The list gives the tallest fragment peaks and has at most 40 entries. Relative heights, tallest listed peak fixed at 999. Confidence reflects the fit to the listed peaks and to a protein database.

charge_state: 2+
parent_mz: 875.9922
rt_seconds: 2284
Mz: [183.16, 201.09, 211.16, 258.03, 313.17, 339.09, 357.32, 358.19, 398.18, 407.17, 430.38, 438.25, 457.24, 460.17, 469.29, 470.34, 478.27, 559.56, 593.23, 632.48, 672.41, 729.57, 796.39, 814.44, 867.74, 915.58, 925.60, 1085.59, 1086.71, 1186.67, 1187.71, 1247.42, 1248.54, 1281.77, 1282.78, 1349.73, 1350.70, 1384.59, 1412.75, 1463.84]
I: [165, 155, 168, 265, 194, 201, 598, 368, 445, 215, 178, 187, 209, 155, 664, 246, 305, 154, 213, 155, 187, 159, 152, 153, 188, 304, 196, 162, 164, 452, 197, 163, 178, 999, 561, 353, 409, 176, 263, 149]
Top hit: QEVLPSQGLMTPIPIK
ID confidence: probable, 90%
Modified residues: none
Chemical formula: C79H135N19O23S
Monoisotopic mass: 1749.9699 Da
Precursor error: -0.0 ppm
Share of listed intensity explained: 33%
Backbone bonds with an ion: 4 of 15
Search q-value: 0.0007
Measured neutral mass: 1749.970 Da
Residues whose order the peaks leave open: Q1-E2, V3-L4, S6-G8, L9-K16
Fragment annotation: 457.24 is y8++ | 593.23 is y11++ | 1281.77 is y12 | 258.03 is b2 | 632.48 is y12-H2O++ | 339.09 is b3-H2O | 1463.84 is a14 | 357.32 is y3 or b3 | 470.34 is b4 or y4 | 1282.78 is y12 M+1

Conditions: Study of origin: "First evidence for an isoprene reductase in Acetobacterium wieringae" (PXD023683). Recorded for this sample: organism: enrichment culture (Acetobacterium wieringae and Comamonas sp.); material: cells; medium: H2/bicarbonate minimal medium; treatment: isoprene; time: 10 days. The protein sample was treated with trypsin for digestion. How were the spectra acquired? On Orbitrap Fusion Lumos, using HCD. Fragment masses are of low resolution, good to about 0.5 m/z.